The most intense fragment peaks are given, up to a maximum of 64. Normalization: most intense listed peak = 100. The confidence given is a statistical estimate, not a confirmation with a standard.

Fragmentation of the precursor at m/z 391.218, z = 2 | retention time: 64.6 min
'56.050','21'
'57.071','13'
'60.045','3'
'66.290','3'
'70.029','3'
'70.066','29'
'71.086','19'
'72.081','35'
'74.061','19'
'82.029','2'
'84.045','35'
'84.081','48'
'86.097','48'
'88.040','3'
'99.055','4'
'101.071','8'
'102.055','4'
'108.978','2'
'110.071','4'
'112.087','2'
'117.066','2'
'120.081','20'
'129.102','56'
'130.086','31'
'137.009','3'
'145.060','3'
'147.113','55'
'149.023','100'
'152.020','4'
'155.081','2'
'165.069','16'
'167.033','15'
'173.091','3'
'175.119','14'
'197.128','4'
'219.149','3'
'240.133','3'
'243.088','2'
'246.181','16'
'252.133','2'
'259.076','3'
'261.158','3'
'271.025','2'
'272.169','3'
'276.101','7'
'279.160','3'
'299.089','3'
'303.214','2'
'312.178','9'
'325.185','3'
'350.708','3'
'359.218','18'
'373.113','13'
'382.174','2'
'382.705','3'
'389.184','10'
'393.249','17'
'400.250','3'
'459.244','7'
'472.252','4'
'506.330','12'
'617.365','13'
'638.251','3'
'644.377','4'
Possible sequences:
#1 MGSLFVK | 45%
#2 SGLMFVK | 10%
#3 something else | 45%
Another sequence also explains some of the peaks.
Precursor neutral mass: 780.421 Da
Matched peaks under the best match: 147.113 -> y1 | 246.181 -> y2 | 393.249 -> y3 | 506.330 -> y4 | 276.101 -> b3 | 389.184 -> b4 | 129.102 -> y1-H2O | 130.086 -> y1-NH3 | 382.705 -> prec-NH3(2+) | 60.045 -> S immonium | 72.081 -> V immonium | 84.081 -> K-NH3 immonium | 86.097 -> L/I immonium | 120.081 -> F immonium

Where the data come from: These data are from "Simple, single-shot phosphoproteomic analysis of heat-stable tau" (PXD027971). Species listed for the study: Macaca mulatta and Rattus norvegicus. Sample conditions: material: dorsolateral prefrontal cortex; time: 15.5 years of age; age group: young; extract: heat-stable fraction, TiO2 phosphopeptide enrichment. The enzyme used for digestion was trypsin. Measured on Q Exactive.